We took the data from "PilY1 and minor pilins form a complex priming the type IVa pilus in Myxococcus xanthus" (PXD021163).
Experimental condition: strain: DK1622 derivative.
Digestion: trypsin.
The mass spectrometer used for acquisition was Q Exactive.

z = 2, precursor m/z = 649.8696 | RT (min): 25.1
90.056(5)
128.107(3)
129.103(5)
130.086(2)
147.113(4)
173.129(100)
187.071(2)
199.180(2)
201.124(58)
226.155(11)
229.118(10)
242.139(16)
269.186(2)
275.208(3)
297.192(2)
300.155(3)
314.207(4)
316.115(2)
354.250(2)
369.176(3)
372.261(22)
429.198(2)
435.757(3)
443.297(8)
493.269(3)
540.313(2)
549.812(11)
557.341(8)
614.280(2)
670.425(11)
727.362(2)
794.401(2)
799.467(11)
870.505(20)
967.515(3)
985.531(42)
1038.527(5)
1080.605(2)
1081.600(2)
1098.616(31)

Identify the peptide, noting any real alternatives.
SIIDAELNAPKK (confidence 0.99)

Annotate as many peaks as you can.
129.103 -> y1-H2O; 130.086 -> y1-NH3; 147.113 -> y1; 173.129 -> a2; 187.071 -> int DA; 201.124 -> b2; 226.155 -> int PK; 229.118 -> int ID; 275.208 -> y2; 297.192 -> int APK; 300.155 -> int IDA; 314.207 -> b3; 316.115 -> int DAE; 354.250 -> y3-H2O; 372.261 -> y3; 429.198 -> int IDAE; 435.757 -> y8++; 443.297 -> y4; 493.269 -> y9++; 540.313 -> y5-NH3; 549.812 -> y10++; 557.341 -> y5; 670.425 -> y6; 799.467 -> y7; 870.505 -> y8; 967.515 -> y9-H2O; 985.531 -> y9; 1080.605 -> y10-H2O; 1081.600 -> y10-H2O M+1; 1098.616 -> y10

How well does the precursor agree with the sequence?
The calculated m/z comes out at 649.8694, for an error of +0.4 ppm.